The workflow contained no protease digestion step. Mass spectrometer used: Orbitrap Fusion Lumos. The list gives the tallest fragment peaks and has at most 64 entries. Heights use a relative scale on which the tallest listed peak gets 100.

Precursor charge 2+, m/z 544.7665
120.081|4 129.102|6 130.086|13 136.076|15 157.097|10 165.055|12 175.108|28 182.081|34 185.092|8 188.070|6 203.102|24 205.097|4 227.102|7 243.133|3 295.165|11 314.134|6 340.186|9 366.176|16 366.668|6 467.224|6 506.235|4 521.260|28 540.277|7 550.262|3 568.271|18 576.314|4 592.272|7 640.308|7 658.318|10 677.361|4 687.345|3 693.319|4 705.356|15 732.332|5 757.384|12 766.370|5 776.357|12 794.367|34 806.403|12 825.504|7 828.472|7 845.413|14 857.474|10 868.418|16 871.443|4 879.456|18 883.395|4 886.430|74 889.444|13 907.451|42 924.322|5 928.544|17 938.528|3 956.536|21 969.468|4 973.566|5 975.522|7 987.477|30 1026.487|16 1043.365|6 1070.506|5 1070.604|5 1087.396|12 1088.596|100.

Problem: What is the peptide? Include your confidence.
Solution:
1) TTEVHPELY (0.99)

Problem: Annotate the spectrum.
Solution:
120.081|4 [?] 129.102|6 [?] 130.086|13 [?] 136.076|15 [immonium Y] 157.097|10 [?] 165.055|12 [?] 175.108|28 [a2] 182.081|34 [y1] 185.092|8 [b2-H2O] 188.070|6 [?] 203.102|24 [b2] 205.097|4 [?] 227.102|7 [internal PE] 243.133|3 [internal EL] 295.165|11 [y2] 314.134|6 [b3-H2O] 340.186|9 [internal PEL] 366.176|16 [internal EVH] 366.668|6 [?] 467.224|6 [internal TEVH] 506.235|4 [?] 521.260|28 [y4] 540.277|7 [a5] 550.262|3 [b5-H2O] 568.271|18 [b5] 576.314|4 [?] 592.272|7 [?] 640.308|7 [y5-H2O] 658.318|10 [y5] 677.361|4 [?] 687.345|3 [?] 693.319|4 [?] 705.356|15 [?] 732.332|5 [?] 757.384|12 [y6] 766.370|5 [a7] 776.357|12 [b7-H2O] 794.367|34 [b7] 806.403|12 [?] 825.504|7 [?] 828.472|7 [?] 845.413|14 [?] 857.474|10 [?] 868.418|16 [y7-H2O] 871.443|4 [?] 879.456|18 [a8] 883.395|4 [?] 886.430|74 [y7] 889.444|13 [b8-H2O] 907.451|42 [b8] 924.322|5 [?] 928.544|17 [?] 938.528|3 [?] 956.536|21 [?] 969.468|4 [y8-H2O] 973.566|5 [?] 975.522|7 [?] 987.477|30 [y8] 1026.487|16 [?] 1043.365|6 [?] 1070.506|5 [?] 1070.604|5 [?] 1087.396|12 [?] 1088.596|100 [?].

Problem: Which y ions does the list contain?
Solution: y1, y2, y4, y5, y6, y7 and y8.

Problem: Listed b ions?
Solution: b2, b5, b7 and b8.

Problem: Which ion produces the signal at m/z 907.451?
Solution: m/z 907.451 is b8: the first 8 residues (TTEVHPEL), charge 1+.